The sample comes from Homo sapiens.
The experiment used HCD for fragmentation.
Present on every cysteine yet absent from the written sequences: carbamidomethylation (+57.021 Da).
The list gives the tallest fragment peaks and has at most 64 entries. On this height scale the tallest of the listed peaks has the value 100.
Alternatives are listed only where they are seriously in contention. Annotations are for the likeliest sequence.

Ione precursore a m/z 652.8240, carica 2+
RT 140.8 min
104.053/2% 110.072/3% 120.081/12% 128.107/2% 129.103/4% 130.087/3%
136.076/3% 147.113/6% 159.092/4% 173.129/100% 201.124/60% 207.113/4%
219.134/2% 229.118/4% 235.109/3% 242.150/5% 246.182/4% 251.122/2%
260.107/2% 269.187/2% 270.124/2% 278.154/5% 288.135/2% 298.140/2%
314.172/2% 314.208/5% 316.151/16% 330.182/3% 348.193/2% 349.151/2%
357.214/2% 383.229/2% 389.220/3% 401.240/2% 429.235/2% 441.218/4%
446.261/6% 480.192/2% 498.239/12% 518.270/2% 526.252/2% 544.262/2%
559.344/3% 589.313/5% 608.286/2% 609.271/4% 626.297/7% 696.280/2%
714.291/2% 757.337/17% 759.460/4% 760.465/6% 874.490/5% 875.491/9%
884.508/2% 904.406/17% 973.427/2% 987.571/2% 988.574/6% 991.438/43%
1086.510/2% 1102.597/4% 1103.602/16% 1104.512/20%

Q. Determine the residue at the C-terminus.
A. K = lysine.

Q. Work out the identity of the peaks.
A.
ion	m/z
a2	173.129
b2	201.124
y8	991.438
y7	904.406
y6	757.337
y4	498.239
imm. F	120.081
y5	626.297
y1	147.113
y2	278.154
b3	314.208
y3	441.218
y5-NH3	609.271
y1-H2O	129.103
int SF-CO	207.113
int SF	235.109
y1-NH3	130.087
imm. Y	136.076
int LSF-H2O	330.182
imm. M	104.053
y8-H2O	973.427
int MQ	260.107
y9-H2O	1086.510
int QGY	349.151
b4	401.240
b4-H2O	383.229
int LSF	348.193
int MQGY	480.192

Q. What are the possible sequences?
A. SLLSFMQGYMK
Posterior probability: 0.99
Could also be: none

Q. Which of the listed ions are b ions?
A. b2, b3 and b4.

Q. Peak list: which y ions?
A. y1, y2, y3, y4, y5, y6, y7 and y8.

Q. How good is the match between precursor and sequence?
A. Theoretical m/z = 652.8225, thus error = +2.3 ppm.

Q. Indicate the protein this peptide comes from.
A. Apolipoprotein C-III (APOC3, P02656), residues 27 to 37.